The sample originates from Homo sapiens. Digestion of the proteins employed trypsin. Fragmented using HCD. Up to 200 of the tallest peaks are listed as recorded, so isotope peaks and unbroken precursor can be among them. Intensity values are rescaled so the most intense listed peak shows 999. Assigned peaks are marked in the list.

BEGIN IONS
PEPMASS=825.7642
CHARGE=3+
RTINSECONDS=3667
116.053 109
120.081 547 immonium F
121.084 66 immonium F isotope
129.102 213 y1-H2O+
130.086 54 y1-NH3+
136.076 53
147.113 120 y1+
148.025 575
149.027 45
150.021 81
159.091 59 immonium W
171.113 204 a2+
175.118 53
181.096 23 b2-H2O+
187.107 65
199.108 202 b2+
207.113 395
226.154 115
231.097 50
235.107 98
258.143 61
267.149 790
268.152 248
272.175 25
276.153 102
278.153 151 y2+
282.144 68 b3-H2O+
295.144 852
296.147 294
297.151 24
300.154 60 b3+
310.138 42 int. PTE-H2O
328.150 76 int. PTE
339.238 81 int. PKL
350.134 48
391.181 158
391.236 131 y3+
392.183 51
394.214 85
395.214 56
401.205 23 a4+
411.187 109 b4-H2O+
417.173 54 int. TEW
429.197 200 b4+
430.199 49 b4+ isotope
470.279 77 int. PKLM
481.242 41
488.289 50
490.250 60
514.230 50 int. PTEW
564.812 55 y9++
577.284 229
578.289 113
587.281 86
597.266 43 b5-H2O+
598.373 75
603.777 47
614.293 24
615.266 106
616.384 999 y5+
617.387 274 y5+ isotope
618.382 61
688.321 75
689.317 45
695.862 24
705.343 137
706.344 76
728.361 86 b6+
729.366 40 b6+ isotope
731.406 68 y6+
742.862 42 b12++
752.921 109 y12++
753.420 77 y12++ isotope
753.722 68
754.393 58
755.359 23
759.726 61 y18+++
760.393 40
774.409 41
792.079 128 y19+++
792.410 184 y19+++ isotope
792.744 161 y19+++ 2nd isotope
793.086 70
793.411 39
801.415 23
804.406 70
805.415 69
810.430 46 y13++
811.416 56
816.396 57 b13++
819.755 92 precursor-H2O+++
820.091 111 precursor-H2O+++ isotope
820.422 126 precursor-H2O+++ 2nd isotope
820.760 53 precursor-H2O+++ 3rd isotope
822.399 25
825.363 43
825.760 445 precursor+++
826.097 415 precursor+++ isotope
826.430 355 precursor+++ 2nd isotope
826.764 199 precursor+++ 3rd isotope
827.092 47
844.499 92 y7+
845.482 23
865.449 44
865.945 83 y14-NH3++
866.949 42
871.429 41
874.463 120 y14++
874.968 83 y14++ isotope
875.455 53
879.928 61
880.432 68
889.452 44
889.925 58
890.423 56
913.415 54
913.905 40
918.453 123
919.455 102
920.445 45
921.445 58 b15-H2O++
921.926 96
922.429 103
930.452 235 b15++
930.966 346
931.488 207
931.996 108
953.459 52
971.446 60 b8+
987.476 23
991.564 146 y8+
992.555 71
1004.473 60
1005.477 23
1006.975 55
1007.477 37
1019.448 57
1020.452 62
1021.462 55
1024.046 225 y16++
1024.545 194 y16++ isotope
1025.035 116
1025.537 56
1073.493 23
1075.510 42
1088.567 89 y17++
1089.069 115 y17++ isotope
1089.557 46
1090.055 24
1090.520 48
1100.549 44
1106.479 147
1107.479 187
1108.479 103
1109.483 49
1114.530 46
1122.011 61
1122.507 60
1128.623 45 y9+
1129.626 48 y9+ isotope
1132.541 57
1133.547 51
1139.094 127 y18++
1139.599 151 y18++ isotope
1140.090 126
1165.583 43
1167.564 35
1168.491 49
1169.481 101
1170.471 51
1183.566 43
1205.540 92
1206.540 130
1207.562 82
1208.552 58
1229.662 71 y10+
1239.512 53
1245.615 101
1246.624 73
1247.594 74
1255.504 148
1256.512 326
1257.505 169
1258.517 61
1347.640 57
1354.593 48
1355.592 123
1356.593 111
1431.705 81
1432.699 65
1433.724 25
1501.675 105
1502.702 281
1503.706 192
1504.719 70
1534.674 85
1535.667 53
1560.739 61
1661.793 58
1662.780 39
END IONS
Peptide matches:
  TPTEWIQDFKTHFLDPKLMK (confidence 0.99)
Calculated mass: 2474.2668 Da
Bond coverage: 16 of 19
Protein match: Acyl-coenzyme A thioesterase THEM4 (THEM4, Q5T1C6)
Location: 82-101
Observed mass: 2474.271 Da